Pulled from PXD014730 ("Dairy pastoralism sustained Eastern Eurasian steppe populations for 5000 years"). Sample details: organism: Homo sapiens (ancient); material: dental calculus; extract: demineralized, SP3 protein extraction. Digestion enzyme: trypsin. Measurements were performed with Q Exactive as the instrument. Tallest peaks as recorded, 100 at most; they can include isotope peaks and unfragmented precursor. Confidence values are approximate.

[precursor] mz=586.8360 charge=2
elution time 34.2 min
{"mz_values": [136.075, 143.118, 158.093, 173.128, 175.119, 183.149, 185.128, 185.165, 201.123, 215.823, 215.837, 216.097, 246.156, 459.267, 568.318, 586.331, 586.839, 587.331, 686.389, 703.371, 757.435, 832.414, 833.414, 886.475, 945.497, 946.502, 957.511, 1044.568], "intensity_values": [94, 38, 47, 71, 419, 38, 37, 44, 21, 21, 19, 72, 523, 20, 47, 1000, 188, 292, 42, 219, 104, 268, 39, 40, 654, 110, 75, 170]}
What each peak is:
- y1+ +R, 175.119
- y2+ +A, 246.156
- y7+, 703.371
- y8+ +E, 832.414
- y9+ +I, 945.497
- y10+ +V, 1044.568
- y1-NH3+, 158.093
- AI internal, 185.128
- y8+ 13C, 833.414
- y9+ 13C, 946.502
Sequence: KVIESAIAN(deam)AR [50%] / KVLESAIAN(deam)AR [50%]
Neutral mass: 1171.657 Da